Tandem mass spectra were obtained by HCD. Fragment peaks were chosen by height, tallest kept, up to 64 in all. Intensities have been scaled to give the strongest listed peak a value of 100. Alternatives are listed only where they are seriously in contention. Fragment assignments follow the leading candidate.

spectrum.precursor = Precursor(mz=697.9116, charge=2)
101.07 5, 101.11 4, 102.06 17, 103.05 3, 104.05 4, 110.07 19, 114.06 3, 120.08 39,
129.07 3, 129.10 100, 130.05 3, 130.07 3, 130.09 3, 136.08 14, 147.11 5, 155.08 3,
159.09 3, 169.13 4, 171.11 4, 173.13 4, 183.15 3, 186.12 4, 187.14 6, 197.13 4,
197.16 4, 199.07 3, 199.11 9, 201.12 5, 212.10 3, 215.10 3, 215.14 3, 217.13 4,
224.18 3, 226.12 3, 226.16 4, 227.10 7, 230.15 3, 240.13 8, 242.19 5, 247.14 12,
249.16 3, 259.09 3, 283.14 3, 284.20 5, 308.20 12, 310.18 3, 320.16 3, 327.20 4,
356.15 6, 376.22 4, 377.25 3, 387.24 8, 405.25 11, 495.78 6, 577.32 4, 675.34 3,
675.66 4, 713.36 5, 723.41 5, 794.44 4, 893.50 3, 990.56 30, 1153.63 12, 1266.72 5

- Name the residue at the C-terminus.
  Lysine (K)

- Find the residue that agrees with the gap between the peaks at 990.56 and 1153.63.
  The peaks are 163.07 apart, matching tyrosine (Y) with residue mass 163.06.

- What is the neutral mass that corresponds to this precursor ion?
  Result 1393.809 Da; calc: (m/z − 1.00728) × 2.

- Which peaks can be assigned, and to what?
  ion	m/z
y1+ +K	147.11
y3+ +TQ	376.22
y6+ +SLF	723.41
y7+ +A	794.44
y9+ +PV	990.56
y9++	495.78
y10+ +Y	1153.63
y10++	577.32
y11+ +L	1266.72
b2+ +KL	242.19
b3+ +Y	405.25
y1-H2O+	129.10
y1-NH3+	130.09
b2-H2O+	224.18
b3-H2O+	387.24
a1+	101.11
a3+	377.25
imm(Q)	101.07
imm(F)	120.08
imm(Y)	136.08

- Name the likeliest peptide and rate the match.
  1. KLYPVASLFTQK (0.99)

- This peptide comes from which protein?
  Pyruvate dehydrogenase phosphatase regulatory subunit, mitochondrial (PDPR, Q8NCN5), residues 854 to 865.

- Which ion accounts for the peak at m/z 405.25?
  mz=405.25; ion=b3+; description=the first 3 residues (KLY), charge 1+

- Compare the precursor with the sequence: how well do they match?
  The error is +8.4 ppm, given a calculated m/z of 697.9057.